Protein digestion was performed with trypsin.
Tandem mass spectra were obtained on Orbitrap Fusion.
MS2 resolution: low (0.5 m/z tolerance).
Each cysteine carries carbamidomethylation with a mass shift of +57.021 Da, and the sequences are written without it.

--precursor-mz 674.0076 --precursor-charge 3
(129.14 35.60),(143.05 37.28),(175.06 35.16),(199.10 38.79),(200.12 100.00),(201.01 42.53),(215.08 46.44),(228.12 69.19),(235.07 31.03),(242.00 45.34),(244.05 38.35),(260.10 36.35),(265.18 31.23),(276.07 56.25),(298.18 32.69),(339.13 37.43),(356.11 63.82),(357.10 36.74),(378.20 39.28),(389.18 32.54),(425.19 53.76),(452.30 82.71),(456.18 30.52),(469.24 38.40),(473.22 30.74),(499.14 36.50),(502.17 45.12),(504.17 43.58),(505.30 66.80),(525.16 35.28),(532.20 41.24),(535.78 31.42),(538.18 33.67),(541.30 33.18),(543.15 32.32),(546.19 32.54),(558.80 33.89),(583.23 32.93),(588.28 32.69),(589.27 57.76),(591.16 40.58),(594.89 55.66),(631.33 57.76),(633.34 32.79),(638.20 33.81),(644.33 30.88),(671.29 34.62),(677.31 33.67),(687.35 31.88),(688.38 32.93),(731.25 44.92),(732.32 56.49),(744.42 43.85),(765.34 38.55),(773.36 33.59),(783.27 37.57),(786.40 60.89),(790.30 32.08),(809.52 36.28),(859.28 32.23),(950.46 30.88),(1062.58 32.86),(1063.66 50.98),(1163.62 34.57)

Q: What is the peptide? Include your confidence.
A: GAINIDCITSDQVEIMLK
Confidence: 0.99

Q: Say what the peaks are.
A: 260.10 is y2 +LK, 504.17 is y4 +IM, 633.34 is y5 +E, 732.32 is y6 +V, 1062.58 is y9 +SDQ, 532.20 is y9 2+, 1163.62 is y10 +T, 356.11 is b4, 469.24 is b5 +I, 242.00 is b3 or y2-H2O